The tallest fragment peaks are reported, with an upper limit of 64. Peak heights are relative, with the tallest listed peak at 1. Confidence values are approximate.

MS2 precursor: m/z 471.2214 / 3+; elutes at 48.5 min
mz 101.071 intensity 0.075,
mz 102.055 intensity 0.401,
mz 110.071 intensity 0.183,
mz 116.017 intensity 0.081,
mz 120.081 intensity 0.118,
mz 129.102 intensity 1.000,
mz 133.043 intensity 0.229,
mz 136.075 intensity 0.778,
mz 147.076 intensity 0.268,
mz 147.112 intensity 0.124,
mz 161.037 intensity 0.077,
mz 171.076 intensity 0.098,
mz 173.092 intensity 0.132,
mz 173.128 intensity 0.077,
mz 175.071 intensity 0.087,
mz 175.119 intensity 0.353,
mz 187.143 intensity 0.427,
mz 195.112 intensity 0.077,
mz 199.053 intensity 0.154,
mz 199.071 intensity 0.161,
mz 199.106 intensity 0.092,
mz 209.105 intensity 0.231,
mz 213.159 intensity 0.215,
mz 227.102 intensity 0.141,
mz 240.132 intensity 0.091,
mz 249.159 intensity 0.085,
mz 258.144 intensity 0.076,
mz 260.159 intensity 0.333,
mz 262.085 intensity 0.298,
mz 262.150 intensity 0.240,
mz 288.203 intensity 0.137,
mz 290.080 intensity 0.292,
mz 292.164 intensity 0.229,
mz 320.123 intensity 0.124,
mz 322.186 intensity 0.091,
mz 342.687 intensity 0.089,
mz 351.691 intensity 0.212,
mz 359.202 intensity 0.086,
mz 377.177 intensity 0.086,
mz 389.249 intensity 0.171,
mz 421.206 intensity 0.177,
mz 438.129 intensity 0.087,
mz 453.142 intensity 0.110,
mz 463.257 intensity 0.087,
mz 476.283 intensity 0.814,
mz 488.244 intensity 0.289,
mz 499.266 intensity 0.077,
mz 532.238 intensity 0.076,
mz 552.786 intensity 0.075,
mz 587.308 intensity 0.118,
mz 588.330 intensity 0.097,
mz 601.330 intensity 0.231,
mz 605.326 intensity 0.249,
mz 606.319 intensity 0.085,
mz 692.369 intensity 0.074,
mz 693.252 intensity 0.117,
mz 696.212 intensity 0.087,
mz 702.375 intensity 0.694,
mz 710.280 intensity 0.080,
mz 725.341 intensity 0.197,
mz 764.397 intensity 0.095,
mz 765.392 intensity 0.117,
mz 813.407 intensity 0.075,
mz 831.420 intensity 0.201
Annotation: y1 +R 175.119; y2 +L 288.203; y3 +T 389.249; y4 +S 476.283; y5 +E 605.326; y6 +P 702.375; y6++ 351.691; y7 +E 831.420; b2 +C(+57.02)E 290.080; b3 +Y 453.142; b5 +KE 710.280; y5-H2O 587.308; y6-H2O++ 342.687; y7-H2O 813.407; y9-H2O++ 552.786; b5-NH3 693.252; a1 133.043; a2 262.085; int EP-CO 199.106; int EP 227.102; int KE-H2O 240.132; int KE 258.144; int YK 292.164; int EYK 421.206; immonium E 102.055; immonium Y 136.075
Sequence: C(+57.02)EYKEPESTLR
ID confidence: confident
Mods: carbamidomethylation on C1
Theoretical neutral mass: 1410.6449 Da
Precursor mass error: -1.8 ppm
Intensity explained: 50%
Backbone bonds with an ion: 9 of 10
Source protein: RNA-binding protein 25 (RBM25, P49756)
Location: 132-142
Measured neutral mass: 1410.642 Da

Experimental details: The sample material stems from Homo sapiens. Sample conditions: strain: K562; treatment: none (nuclear proteome); extract: nuclear extract, FASP digest; method: label-free, UPS2 spike-in. Peptides were fragmented with HCD.